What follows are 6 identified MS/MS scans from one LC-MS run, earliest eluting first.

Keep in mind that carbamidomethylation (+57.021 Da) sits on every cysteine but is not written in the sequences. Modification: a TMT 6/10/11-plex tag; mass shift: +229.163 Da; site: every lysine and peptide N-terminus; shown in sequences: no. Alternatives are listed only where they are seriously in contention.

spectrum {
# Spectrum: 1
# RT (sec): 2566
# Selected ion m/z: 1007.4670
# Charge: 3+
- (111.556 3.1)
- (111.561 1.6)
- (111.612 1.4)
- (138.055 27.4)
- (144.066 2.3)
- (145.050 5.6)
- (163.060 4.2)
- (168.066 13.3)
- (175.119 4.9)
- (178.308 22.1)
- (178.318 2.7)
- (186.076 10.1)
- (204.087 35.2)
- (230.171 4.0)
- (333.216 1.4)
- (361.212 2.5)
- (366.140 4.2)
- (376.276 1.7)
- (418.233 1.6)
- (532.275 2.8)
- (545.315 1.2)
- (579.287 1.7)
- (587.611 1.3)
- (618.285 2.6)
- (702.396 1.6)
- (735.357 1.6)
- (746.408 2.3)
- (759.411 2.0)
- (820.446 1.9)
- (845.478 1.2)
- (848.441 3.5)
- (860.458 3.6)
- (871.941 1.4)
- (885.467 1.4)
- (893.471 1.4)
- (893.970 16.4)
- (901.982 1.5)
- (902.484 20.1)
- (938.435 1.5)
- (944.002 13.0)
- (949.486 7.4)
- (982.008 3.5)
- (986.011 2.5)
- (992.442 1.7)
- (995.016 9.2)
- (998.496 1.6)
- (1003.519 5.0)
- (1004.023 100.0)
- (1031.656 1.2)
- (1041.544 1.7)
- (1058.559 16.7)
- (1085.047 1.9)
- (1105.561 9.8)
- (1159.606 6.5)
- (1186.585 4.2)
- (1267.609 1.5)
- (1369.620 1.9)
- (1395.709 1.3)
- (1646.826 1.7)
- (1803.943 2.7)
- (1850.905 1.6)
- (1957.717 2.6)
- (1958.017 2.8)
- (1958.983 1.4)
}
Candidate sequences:
* MGN(+1216.42)ITPTTGTQGQIR, probability 90%
Cleavages seen: 9 of 14
Peak identities:
138.06,HexNAc fragment
144.07,HexNAc fragment
168.07,HexNAc-2H2O
175.12,y1
186.08,HexNAc-H2O
204.09,HexNAc
230.17,tag ion
333.22,a1
361.21,b1
366.14,HexHexNAc
418.23,b2
532.28,b3
702.40,y6
746.41,b5
759.41,y7
860.46,y8
902.48,Y0²⁺
1004.02,Y1²⁺
1058.56,y10
1105.56,Y2²⁺
1159.61,y11
1267.61,Y4²⁺

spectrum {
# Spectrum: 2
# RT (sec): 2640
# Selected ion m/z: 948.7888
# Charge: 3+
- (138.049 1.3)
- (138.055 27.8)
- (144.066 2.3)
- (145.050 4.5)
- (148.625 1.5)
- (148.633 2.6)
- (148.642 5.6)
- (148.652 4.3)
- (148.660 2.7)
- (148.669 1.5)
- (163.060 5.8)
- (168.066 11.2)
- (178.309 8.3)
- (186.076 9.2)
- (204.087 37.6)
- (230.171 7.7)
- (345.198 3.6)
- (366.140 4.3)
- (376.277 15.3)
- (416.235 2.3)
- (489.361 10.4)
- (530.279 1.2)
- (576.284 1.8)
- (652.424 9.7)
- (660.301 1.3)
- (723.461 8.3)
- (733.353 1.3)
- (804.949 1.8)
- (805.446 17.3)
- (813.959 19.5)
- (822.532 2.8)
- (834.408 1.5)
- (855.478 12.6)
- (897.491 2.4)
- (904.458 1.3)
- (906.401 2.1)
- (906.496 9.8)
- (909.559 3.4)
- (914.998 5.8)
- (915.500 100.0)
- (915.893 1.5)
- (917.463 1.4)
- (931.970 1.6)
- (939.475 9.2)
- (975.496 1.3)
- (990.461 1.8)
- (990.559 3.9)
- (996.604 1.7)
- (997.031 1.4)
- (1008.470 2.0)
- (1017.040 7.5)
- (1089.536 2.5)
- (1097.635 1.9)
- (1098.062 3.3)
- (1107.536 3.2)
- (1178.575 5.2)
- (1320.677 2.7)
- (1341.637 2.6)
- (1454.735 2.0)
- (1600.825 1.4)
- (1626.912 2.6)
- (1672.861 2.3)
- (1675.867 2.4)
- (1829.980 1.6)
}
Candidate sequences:
* DAN(+1216.42)TSSVAYIK as its M+1 isotope, probability 90%
Cleavages seen: 9 of 10
Peak identities:
138.06,HexNAc fragment
144.07,HexNAc fragment
168.07,HexNAc-2H2O
186.08,HexNAc-H2O
204.09,HexNAc
230.17,tag ion
345.20,b1
366.14,HexHexNAc
376.28,y1
416.24,b2
489.36,y2
530.28,b3
652.42,y3
723.46,y4
813.96,Y0²⁺
822.53,y5
904.46,b7
909.56,y6
915.50,Y1²⁺
975.50,b8
1017.04,Y2²⁺
1097.64,y8
1098.06,Y3²⁺
1626.91,Y0
1829.98,Y1

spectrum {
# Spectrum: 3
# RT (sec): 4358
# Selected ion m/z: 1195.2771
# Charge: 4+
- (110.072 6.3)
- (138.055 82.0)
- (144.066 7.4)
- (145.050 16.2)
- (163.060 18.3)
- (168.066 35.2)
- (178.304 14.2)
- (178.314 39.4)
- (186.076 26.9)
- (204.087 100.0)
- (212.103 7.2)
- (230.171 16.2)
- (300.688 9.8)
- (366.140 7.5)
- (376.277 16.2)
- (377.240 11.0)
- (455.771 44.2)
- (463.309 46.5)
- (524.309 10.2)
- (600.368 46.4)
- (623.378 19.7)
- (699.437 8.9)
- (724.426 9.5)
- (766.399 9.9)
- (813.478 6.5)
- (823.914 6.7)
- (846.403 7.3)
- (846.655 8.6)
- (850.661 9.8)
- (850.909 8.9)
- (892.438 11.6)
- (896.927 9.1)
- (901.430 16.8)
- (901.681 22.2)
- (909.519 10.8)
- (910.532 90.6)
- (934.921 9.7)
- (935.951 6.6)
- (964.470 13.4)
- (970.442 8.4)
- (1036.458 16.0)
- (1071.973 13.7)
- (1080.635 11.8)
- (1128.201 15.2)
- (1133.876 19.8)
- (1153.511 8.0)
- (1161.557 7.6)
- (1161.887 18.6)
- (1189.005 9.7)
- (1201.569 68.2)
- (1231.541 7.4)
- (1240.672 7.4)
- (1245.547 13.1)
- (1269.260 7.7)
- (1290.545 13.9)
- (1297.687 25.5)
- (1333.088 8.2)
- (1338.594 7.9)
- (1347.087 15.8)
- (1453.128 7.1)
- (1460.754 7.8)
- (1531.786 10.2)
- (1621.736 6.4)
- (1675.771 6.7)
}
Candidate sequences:
* FFVTN(+1378.48)ASCCGVGSHDAYGCGLPNVHSK, probability 90%
Cleavages seen: 20 of 26
Peak identities:
110.07,immonium H
138.06,HexNAc fragment
144.07,HexNAc fragment
168.07,HexNAc-2H2O
186.08,HexNAc-H2O
204.09,HexNAc
212.10,internal-PN
230.17,tag ion
300.69,y3²⁺
366.14,HexHexNAc
376.28,y1
377.24,b1
455.77,y6²⁺
463.31,y2
524.31,b2
600.37,y3
623.38,b3
699.44,y4
724.43,b4
766.40,y12²⁺
813.48,y5
823.91,y13²⁺
850.66,Y0⁴⁺
850.91,Y0⁴⁺+i
892.44,y14²⁺
901.43,Y1⁴⁺
901.68,Y1⁴⁺+i
910.53,y6
934.92,b15²⁺
935.95,y15²⁺
964.47,y16²⁺
970.44,b16²⁺
1071.97,b18-NH3²⁺
1080.64,y8
1133.88,Y0³⁺
1189.01,b20²⁺
1201.57,Y1³⁺
1240.67,y9
1245.55,b21²⁺
1269.26,Y2³⁺
1297.69,y10
1338.59,y23²⁺
1460.75,y11
1531.79,y12

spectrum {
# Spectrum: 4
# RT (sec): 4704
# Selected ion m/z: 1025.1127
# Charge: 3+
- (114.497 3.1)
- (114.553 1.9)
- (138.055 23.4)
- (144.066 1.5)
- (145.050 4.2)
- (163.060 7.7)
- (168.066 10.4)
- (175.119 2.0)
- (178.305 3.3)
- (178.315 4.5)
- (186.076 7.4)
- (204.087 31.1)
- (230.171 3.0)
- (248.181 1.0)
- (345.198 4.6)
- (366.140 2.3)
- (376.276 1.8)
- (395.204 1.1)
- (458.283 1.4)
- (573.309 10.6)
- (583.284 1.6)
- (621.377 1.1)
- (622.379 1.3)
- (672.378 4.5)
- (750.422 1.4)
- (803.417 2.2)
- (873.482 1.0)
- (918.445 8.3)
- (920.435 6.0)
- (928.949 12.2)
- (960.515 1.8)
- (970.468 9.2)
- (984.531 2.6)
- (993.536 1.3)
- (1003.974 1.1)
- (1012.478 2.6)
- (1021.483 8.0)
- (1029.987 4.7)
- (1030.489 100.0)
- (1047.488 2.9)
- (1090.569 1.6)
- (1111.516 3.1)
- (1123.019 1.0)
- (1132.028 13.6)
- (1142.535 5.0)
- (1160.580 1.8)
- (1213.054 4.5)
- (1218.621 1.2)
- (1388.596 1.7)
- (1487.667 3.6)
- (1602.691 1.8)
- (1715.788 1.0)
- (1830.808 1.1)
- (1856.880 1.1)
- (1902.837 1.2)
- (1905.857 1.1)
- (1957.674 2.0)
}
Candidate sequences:
* DIDVMDELN(+1216.42)STGYR, probability 90%
Cleavages seen: 11 of 13
Peak identities:
138.06,HexNAc fragment
144.07,HexNAc fragment
168.07,HexNAc-2H2O
175.12,y1
186.08,HexNAc-H2O
204.09,HexNAc
230.17,tag ion
345.20,b1
366.14,HexHexNAc
395.20,y3
458.28,b2
573.31,b3
583.28,y5
672.38,b4
803.42,b5
918.45,b6
928.95,Y0²⁺
1030.49,Y1²⁺
1047.49,b7
1132.03,Y2²⁺
1160.58,b8
1213.05,Y3²⁺
1856.88,Y0

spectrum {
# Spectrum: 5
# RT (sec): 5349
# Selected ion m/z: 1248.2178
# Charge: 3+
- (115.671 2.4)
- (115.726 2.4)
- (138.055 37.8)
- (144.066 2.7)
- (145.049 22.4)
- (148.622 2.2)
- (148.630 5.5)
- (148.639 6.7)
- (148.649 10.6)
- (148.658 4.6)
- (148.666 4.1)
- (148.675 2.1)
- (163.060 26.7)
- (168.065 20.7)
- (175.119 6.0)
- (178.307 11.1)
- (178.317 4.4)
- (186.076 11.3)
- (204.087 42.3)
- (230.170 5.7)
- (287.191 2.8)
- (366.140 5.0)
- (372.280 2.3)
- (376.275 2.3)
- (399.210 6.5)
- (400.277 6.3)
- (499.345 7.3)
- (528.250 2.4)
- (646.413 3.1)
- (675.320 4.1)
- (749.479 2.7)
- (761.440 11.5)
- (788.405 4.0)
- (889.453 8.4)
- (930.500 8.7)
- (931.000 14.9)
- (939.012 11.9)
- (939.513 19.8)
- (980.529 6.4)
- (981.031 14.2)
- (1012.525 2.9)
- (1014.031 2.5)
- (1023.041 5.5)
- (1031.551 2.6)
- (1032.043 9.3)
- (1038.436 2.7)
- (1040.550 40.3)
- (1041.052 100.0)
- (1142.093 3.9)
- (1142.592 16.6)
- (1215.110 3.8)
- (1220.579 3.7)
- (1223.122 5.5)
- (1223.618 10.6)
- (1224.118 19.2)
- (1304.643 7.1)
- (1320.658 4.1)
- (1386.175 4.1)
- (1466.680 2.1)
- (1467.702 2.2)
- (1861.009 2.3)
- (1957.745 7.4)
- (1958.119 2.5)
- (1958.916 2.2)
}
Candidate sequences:
* GLVFDN(+1864.63)ITIFESHR as its M+1 isotope, probability 90%
Cleavages seen: 11 of 13
Peak identities:
138.06,HexNAc fragment
144.07,HexNAc fragment
168.07,HexNAc-2H2O
175.12,y1
186.08,HexNAc-H2O
204.09,HexNAc
230.17,tag ion
287.19,b1
366.14,HexHexNAc
372.28,a2
399.21,y3
400.28,b2
499.35,b3
528.25,y4
646.41,b4
675.32,y5
761.44,b5
788.41,y6
889.45,y7
939.01,Y0²⁺
939.51,Y0²⁺+i
1040.55,Y1²⁺
1041.05,Y1²⁺+i
1142.09,Y2²⁺
1142.59,Y2²⁺+i
1223.12,Y3²⁺
1223.62,Y3²⁺+i
1224.12,Y3²⁺+2i

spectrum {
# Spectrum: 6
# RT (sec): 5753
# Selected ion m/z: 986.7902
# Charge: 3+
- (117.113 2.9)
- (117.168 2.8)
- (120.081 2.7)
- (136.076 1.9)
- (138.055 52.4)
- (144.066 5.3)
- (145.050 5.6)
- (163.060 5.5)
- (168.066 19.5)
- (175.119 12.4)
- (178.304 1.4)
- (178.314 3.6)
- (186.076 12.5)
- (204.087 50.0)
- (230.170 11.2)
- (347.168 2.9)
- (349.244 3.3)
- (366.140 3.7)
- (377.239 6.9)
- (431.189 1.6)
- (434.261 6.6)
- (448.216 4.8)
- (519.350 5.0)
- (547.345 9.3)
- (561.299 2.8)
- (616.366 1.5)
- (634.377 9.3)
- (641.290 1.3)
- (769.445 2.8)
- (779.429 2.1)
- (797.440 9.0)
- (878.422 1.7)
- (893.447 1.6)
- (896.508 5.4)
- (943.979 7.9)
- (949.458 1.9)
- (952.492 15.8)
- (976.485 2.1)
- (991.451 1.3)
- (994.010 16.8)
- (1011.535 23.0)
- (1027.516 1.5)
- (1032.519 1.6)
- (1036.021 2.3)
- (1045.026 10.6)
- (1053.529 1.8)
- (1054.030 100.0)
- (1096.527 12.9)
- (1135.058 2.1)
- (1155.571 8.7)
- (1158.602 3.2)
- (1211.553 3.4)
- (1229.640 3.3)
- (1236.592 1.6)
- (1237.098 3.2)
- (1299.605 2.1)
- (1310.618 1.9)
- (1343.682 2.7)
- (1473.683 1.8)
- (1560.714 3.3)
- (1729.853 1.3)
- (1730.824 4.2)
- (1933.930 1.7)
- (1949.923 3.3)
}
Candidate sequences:
* FGLSYVDFAN(+1054.37)ITGDR, probability 90%
Cleavages seen: 13 of 14
Peak identities:
120.08,immonium F
136.08,immonium Y
138.06,HexNAc fragment
144.07,HexNAc fragment
168.07,HexNAc-2H2O
175.12,y1
186.08,HexNAc-H2O
204.09,HexNAc
230.17,tag ion
347.17,y3
349.24,a1
366.14,HexHexNAc
377.24,b1
431.19,y4-NH3
434.26,b2
448.22,y4
519.35,a3
547.35,b3
561.30,y5
616.37,b4-H2O
634.38,b4
769.45,a5
779.43,b5-H2O
797.44,b5
893.45,y8
896.51,b6
952.49,Y0²⁺
991.45,y9-NH3
1011.54,b7
1054.03,Y1²⁺
1155.57,Y2²⁺
1158.60,b8
1229.64,b9
1236.59,Y3²⁺
1237.10,Y3²⁺+i
1343.68,b10
1729.85,b14

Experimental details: Source species: Arabidopsis thaliana. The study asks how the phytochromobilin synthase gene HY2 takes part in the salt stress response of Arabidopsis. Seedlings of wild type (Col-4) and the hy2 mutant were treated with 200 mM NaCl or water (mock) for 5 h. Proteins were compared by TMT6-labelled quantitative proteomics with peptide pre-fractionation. The protease used was trypsin. Peptides were fragmented with HCD and the spectra were recorded on Orbitrap Fusion Lumos.